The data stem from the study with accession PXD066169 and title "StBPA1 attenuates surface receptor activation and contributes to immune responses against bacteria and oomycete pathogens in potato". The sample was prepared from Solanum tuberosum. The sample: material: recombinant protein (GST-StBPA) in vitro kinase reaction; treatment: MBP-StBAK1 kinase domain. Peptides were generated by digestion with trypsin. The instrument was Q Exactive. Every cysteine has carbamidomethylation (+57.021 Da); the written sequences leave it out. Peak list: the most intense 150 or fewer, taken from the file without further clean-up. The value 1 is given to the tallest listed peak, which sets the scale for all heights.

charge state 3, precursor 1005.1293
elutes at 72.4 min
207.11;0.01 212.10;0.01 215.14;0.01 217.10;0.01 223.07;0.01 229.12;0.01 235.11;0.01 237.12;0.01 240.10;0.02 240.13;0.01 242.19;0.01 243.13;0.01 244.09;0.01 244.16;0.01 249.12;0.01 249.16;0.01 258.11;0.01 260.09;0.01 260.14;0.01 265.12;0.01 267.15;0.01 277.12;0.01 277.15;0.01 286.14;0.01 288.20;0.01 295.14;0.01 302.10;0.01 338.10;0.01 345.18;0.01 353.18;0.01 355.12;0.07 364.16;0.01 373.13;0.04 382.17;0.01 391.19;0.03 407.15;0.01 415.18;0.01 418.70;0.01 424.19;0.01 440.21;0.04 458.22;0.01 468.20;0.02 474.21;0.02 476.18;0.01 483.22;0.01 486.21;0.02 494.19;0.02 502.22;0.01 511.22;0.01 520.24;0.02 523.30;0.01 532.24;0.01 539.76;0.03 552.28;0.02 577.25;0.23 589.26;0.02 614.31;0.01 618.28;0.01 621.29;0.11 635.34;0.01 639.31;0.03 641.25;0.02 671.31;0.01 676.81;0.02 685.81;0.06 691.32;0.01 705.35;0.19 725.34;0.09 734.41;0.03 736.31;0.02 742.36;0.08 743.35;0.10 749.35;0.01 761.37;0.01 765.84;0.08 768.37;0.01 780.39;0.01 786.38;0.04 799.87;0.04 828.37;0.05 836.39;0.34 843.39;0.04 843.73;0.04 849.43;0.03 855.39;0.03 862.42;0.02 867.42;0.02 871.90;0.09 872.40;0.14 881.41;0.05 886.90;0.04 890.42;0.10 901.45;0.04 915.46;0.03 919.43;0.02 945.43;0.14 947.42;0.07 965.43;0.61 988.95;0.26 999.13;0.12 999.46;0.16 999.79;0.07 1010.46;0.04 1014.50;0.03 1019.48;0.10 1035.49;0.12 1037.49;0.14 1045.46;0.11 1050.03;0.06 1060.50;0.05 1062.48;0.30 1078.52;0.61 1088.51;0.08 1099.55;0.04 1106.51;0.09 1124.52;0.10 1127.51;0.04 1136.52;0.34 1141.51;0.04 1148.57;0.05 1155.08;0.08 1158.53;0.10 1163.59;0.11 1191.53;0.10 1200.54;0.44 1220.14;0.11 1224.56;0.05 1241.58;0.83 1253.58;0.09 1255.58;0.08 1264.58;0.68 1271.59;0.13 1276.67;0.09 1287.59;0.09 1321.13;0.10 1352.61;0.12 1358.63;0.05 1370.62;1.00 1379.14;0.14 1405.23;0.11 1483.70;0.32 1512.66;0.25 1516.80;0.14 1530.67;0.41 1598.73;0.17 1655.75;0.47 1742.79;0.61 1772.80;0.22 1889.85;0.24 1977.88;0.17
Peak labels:
  391.19 y3 +SER
  520.24 y4 +E
  577.25 y5 +G
  705.35 y6 +K
  353.18 y6++
  836.39 y7 +M
  418.70 y7++
  965.43 y8 +E
  483.22 y8++
  1078.52 y9 +L
  539.76 y9++
  1241.58 y10 +Y
  621.29 y10++
  1370.62 y11 +E
  685.81 y11++
  1483.70 y12 +I
  742.36 y12++
  1598.73 y13 +D
  799.87 y13++
  1655.75 y14 +G
  828.37 y14++
  1742.79 y15 +S
  871.90 y15++
  1889.85 y16 +F
  945.43 y16++
  988.95 y17++ +S
  1062.48 y18++ +F
  1200.54 y20++ +EF
  1264.58 y21++ +K
  1321.13 y22++ +I
  919.43 y23+++ +D
  258.11 b2 +EQ
  373.13 b3 +D
  486.21 b4 +I
  614.31 b5 +K
  743.35 b6 +E
  890.42 b7 +F
  1037.49 b8 +F
  1124.52 b9 +S
  1271.59 b10 +F
  1358.63 b11 +S
  1530.67 b13 +GD
  765.84 b13++
  1772.80 b15 +IE
  886.90 b15++
  502.22 y4-H2O
  947.42 y8-H2O
  474.21 y8-H2O++
  1060.50 y9-H2O
  1224.56 y10-NH3
  1352.61 y11-H2O
  676.81 y11-H2O++
  1191.53 y20-H2O++
  1255.58 y21-H2O++
  240.10 b2-H2O
  355.12 b3-H2O
  468.20 b4-H2O
  725.34 b6-H2O
  1019.48 b8-H2O
  1106.51 b9-H2O
  1253.58 b10-H2O
  1512.66 b13-H2O
  458.22 a4
  999.13 parent-H2O+++
  207.11 internal FS-CO
  215.14 internal IE-CO
  217.10 internal FS-H2O
  229.12 internal DI
  235.11 internal FS
  242.19 internal IK
  243.13 internal IE
  244.09 internal QD
  249.12 internal EF-CO
  249.16 internal YL-CO
  260.09 internal SGD
  260.14 internal MK
  267.15 internal FF-CO
  277.12 internal EF
  277.15 internal YL
  286.14 internal GDI
  295.14 internal FF
  364.16 internal FFS-H2O
  382.17 internal FFS
  407.15 internal FSGD
  415.18 internal GDIE
  424.19 internal EFF
  511.22 internal EFFS
  552.28 internal KEFF
  872.40 y15++ isotope
  999.46 parent-H2O+++ isotope
  999.79 parent-H2O+++ 2nd isotope
Leading candidate: EQDIKEFFSFSGDIEYLEMKGESER
Certainty: very high, 99%
Mods: none
Theoretical neutral mass: 3012.3699 Da
Matched intensity: 81%
Observed mass: 3012.366 Da
Order taken from the database: E1-Q2, S23-R25